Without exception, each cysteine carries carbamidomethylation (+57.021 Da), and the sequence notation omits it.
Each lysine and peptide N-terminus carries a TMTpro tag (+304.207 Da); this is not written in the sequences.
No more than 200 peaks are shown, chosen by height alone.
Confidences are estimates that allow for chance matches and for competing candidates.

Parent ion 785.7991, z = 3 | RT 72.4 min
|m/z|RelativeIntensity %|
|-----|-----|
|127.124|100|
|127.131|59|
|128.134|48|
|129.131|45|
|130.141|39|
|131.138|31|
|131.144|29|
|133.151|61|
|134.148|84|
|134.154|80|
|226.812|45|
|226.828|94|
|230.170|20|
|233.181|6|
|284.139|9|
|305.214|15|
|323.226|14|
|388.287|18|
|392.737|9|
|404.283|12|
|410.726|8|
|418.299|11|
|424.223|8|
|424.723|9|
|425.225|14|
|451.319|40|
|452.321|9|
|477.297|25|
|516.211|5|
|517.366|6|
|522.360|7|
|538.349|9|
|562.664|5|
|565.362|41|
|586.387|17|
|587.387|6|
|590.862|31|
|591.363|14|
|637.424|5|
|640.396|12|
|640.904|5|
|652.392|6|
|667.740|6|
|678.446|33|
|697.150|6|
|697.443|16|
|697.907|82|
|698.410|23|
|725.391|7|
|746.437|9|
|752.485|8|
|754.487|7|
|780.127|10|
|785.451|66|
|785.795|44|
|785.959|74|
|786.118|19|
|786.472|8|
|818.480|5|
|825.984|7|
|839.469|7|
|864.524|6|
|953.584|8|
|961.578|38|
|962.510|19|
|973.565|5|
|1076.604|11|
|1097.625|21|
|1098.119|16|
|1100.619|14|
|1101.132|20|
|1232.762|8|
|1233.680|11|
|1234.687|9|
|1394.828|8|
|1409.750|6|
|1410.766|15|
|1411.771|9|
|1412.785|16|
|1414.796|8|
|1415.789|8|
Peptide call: KTDLNVDPWINK 0.99
PTMs: only the fixed ones
Formula: C89[13C]21H178N20[15N]6O29
Monoisotopic mass: 2354.3780 Da
Precursor error: -1.1 ppm
Bond coverage: 8 of 11
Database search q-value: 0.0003
Neutral mass: 2354.375 Da
Residues the ladder does not order: K1-D3, L4-N5
Annotated peaks: 451.319 -> y1; 565.362 -> y2; 678.446 -> y3; 864.524 -> y4; 961.578 -> y5; 1076.604 -> y6; 953.584 -> b3; 477.297 -> b3++; 590.862 -> b5++; 640.396 -> b6++; 697.907 -> b7++; 746.437 -> b8++; 839.469 -> b9++; 780.127 -> prec-NH3+++; 785.795 -> prec+++; 305.214 -> whole tag; 127.124 -> reporter ion; 127.131 -> reporter ion; 128.134 -> reporter ion; 129.131 -> reporter ion; 130.141 -> reporter ion; 131.138 -> reporter ion; 131.144 -> reporter ion; 133.151 -> reporter ion; 134.148 -> reporter ion; 134.154 -> reporter ion; 452.321 -> y1 iso1; 591.363 -> b5++ iso1; 698.410 -> b7++ iso1

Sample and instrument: The digestion used trypsin. Measured on Orbitrap Fusion Lumos.